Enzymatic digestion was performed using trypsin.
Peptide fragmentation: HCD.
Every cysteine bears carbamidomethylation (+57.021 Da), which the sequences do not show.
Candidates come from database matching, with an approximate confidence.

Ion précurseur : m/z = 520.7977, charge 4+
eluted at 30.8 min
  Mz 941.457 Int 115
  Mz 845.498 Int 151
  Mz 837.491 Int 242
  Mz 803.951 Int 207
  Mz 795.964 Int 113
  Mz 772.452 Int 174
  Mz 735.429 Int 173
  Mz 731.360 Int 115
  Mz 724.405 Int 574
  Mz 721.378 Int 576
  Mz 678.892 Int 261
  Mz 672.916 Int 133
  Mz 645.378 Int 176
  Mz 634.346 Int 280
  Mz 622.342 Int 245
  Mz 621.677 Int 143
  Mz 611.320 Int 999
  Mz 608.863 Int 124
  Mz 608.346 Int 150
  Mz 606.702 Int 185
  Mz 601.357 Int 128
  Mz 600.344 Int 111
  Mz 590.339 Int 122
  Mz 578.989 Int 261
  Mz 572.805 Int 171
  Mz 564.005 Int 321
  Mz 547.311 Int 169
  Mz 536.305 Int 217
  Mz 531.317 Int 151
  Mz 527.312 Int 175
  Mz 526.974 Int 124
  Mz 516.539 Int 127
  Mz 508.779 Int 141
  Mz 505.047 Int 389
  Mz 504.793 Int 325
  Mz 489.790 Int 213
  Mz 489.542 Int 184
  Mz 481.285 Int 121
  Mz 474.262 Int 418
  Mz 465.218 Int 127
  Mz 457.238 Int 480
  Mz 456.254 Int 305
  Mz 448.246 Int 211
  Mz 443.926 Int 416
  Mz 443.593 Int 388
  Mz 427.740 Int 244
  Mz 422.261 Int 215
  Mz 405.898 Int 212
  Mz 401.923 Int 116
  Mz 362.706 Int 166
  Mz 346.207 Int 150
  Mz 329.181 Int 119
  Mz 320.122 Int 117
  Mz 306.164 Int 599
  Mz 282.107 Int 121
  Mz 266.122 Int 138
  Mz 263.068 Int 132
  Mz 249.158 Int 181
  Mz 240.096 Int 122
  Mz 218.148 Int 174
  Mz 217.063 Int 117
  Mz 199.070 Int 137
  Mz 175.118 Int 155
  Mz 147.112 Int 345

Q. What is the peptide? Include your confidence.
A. M(ox)DKVERLKQVLLHQQAK, probability 99%

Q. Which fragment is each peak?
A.
- y1, 147.112
- y2, 218.148
- y3, 346.207
- y4, 474.262
- y5, 611.320
- y5²⁺, 306.164
- y6, 724.405
- y6²⁺, 362.706
- y7, 837.491
- y13²⁺, 795.964
- y14²⁺, 845.498
- y14³⁺, 564.005
- y15³⁺, 606.702
- b2, 263.068
- b8²⁺, 508.779
- b9²⁺, 572.805
- b10²⁺, 622.342
- b11²⁺, 678.892
- b12²⁺, 735.429
- b13²⁺, 803.951
- b13³⁺, 536.305
- b14³⁺, 578.989
- b15³⁺, 621.677
- y3-NH3, 329.181
- y4-H2O, 456.254
- y4-NH3, 457.238
- b2-CH4SO, 199.070
- prec-CH4SO⁴⁺, 504.793
- prec-NH3⁴⁺, 516.539
- internal HQ, 266.122
- internal HQQA, 465.218
- prec-CH4SO⁴⁺ isotope, 505.047

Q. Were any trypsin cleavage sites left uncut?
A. 3 missed, following K3, R6 and K8.

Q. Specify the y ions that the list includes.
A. y1, y2, y3, y4, y5, y6, y7, y13, y14 and y15.

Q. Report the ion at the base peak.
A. The ion observed at m/z 611.320 is y5. It represents the last 5 residues (HQQAK), charge 1+.

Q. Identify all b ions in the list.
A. b2, b8, b9, b10, b11, b12, b13, b14 and b15.